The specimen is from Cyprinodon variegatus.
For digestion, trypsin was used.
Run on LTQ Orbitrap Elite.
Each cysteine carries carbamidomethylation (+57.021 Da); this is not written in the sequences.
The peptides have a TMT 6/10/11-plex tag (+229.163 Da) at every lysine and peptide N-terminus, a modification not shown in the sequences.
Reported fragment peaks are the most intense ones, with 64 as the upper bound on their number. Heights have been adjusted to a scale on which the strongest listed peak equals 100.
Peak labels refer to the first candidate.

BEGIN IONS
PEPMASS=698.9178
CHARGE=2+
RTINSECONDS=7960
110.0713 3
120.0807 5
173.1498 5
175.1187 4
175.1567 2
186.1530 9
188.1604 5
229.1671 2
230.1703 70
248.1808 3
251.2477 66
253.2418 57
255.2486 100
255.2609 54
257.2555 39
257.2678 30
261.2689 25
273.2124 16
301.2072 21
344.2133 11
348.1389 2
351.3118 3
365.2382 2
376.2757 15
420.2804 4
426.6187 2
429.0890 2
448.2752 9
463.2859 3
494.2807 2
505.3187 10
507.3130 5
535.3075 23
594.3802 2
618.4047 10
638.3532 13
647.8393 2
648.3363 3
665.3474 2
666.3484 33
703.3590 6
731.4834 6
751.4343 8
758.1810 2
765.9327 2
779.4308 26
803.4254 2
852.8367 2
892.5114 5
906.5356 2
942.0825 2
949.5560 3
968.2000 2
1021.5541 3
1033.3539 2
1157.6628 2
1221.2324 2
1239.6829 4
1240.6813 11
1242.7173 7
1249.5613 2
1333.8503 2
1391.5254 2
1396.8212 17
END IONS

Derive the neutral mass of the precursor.
Multiplying (m/z − 1.00728) by 2 gives a neutral mass of 1395.821 Da.

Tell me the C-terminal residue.
Lysine [K].

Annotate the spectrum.
  376.2757 y1 +K
  505.3187 y2 +E
  618.4047 y3 +I
  731.4834 y4 +I
  949.5560 y6 +SM
  301.2072 b1 +A
  448.2752 b2 +F
  535.3075 b3 +S
  666.3484 b4 +M
  779.4308 b5 +I
  892.5114 b6 +I
  1021.5541 b7 +E
  648.3363 b4-H2O
  273.2124 a1
  420.2804 a2
  507.3130 a3
  638.3532 a4
  751.4343 a5
  1396.8212 precursor
  120.0807 F immonium
  230.1703 cleaved tag

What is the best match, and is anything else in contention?
AFSMIIEK
Probability correct: 99%

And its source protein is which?
Poly(rC) binding protein 2 (A0A3Q2CR64), residues 71 to 78 (other genes whose proteins hold it: 4).

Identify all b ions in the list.
b1, b2, b3, b4, b5, b6 and b7.

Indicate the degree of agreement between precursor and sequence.
Expected m/z 698.9174; deviation +0.6 ppm.